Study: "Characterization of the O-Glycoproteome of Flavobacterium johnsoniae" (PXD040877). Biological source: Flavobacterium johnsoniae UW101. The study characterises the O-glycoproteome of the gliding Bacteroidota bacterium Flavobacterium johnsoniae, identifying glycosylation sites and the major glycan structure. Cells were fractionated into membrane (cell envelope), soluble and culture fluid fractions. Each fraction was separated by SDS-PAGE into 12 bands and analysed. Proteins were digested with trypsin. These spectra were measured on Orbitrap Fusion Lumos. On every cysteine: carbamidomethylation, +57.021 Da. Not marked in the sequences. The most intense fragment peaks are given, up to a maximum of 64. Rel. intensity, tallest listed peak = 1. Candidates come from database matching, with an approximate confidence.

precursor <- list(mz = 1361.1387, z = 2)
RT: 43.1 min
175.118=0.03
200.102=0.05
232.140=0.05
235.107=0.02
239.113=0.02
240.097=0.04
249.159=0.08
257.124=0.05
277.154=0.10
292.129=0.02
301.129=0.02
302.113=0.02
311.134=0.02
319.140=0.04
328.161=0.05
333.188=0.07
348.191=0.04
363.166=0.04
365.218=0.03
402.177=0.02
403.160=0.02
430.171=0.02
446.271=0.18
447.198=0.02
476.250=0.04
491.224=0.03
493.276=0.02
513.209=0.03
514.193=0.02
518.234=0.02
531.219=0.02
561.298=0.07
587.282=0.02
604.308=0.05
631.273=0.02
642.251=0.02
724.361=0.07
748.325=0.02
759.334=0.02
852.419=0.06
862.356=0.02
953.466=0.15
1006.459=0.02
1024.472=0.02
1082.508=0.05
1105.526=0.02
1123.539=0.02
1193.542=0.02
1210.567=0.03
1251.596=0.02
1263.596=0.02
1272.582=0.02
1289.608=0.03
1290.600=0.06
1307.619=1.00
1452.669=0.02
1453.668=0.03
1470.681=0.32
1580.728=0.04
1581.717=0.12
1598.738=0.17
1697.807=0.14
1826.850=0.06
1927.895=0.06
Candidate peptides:
#1 LYAQQW[Trp->Kynurenin]TEVQYPQETQYDLTGR [90%]
PTMs: oxidation to kynurenine on W6
Elemental formula: C121H177N31O41
Calculated monoisotopic mass: 2720.2718 Da
Precursor mass error: -3.3 ppm
Backbone bonds with an ion: 20 of 21
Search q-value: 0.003
Organism: Flavobacterium johnsoniae
Observed mass: 2720.263 Da
Residues whose order the peaks leave open: L1-Y2
Identified fragments: y11 = 1307.619, y12 = 1470.681, y4 = 446.271, y13 = 1598.738, y8 = 953.466, y14 = 1697.807, y13-NH3 = 1581.717, b2 = 277.154, a2 = 249.159, y5 = 561.298, y6 = 724.361, y3 = 333.188, y15 = 1826.850, y7 = 852.419, y11-NH3 = 1290.600, y16 = 1927.895, int. QQ = 257.124, int. AQ = 200.102, y9 = 1082.508, y2 = 232.140, int. AQQ = 328.161, b5 = 604.308, b3 = 348.191, int. QW[Trp->Kynurenin] = 319.140, int. YAQ = 363.166, b4 = 476.250, y13-H2O = 1580.728, y11-H2O = 1289.608, y10 = 1210.567, y12-NH3 = 1453.668, int. YAQQ = 491.224, y1 = 175.118, b9 = 1123.539, b8 = 1024.472, y12-H2O = 1452.669, b8-H2O = 1006.459, int. W[Trp->Kynurenin]T = 292.129, b10 = 1251.596, b9-H2O = 1105.526, int. QQW[Trp->Kynurenin] = 447.198, int. YA = 235.107, y10-NH3 = 1193.542, b5-NH3 = 587.282, int. AQQW[Trp->Kynurenin] = 518.234